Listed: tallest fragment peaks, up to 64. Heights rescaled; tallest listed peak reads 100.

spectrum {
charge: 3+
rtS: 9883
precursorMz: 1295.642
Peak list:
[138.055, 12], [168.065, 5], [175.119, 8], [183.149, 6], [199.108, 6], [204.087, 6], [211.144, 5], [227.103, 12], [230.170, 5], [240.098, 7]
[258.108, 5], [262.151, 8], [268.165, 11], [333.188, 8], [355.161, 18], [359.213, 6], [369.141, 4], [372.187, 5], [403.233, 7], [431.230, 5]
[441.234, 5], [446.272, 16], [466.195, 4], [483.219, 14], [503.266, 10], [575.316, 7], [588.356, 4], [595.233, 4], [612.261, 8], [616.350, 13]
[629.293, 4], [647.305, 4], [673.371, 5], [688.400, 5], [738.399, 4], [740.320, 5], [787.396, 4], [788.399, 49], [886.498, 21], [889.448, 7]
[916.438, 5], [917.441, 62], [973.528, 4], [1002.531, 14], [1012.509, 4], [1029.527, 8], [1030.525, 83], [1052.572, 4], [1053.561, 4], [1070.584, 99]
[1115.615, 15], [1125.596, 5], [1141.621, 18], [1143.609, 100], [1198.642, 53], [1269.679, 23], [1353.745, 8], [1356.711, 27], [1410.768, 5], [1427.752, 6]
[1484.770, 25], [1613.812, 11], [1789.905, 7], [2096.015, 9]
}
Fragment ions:
175.119 y1
183.149 int(LP-CO)
199.108 int(PT)
211.144 int(LP)
227.103 int(EP)
230.170 whole tag
240.098 int(EQ-H2O)
258.108 int(EQ)
262.151 y2
268.165 int(PLG)
333.188 y3
355.161 int(PEQ)
359.213 b1
431.230 int(PLGY)
441.234 int(PTLE)
446.272 y4
483.219 int(PEQQ)
503.266 b3
575.316 y5
588.356 a4
612.261 int(PEQQE)
616.350 b4
647.305 int(PLGYSE)
673.371 b5
688.400 y6
788.399 b6
886.498 y8
889.448 a7
917.441 b7
973.528 y9
1002.531 a8
1012.509 b8-H2O
1030.525 b8
1052.572 y10-H2O
1053.561 y10-NH3
1070.584 y10
1115.615 a9
1125.596 b9-H2O
1141.621 y11
1143.609 b9
1198.642 y12
1269.679 y13
1353.745 b11
1356.711 y14
1410.768 b12
1427.752 y15
1484.770 y16
1613.812 y17
1789.905 b15
2096.015 y21
Proposed sequence: [TMT6plex]-EGSLGDELLPLGYSEPEQQEGASAGAPSPTLELASR
How sure: 99%
Other contenders: none found
Modified residues: a TMT 6/10/11-plex tag on the N-terminus
Monoisotopic mass: 3883.9166 Da

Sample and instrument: Biological source: Homo sapiens. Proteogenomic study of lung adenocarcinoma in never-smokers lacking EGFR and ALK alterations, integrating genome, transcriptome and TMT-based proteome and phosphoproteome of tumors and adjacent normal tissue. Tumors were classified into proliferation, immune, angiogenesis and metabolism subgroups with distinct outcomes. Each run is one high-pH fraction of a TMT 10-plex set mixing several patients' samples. Peptides were produced with trypsin as the protease. Setup: Q Exactive, HCD.